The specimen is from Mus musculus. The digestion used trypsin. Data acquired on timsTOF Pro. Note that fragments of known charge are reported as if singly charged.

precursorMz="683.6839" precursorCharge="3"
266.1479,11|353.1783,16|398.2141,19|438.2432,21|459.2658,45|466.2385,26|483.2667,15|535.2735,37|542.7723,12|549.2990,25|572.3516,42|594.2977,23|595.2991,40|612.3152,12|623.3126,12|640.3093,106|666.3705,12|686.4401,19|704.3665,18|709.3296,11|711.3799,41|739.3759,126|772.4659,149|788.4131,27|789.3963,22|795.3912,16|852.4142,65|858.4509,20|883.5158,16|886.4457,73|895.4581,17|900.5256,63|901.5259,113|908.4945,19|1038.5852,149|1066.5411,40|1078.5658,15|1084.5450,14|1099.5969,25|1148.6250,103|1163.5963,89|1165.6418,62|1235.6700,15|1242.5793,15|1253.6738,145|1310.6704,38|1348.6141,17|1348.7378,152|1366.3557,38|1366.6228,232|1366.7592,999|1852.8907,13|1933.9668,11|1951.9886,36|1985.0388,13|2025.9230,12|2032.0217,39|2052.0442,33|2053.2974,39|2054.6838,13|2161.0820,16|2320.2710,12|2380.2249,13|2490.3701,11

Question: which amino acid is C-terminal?
It is lysine (K).

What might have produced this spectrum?
PPASTWVFPTLGIM[+15.9949]HHNK
Estimated confidence: high, 99%

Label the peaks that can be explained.
266.1479 b_3+
353.1783 b_4+
398.2141 y_3+
535.2735 y_4+
595.2991 y_15+++
612.3152 a_6+
640.3093 b_6+
711.3799 a_7+
739.3759 b_7+
788.4131 y_7-CH4SO+
795.3912 y_6+
852.4142 y_7+
858.4509 a_8+
886.4457 b_8+
1066.5411 y_9+
1084.5450 b_10+
1099.5969 y_10-CH4SO+
1163.5963 y_10+
1310.6704 y_11+
1933.9668 y_17-H2O+
1951.9886 y_17+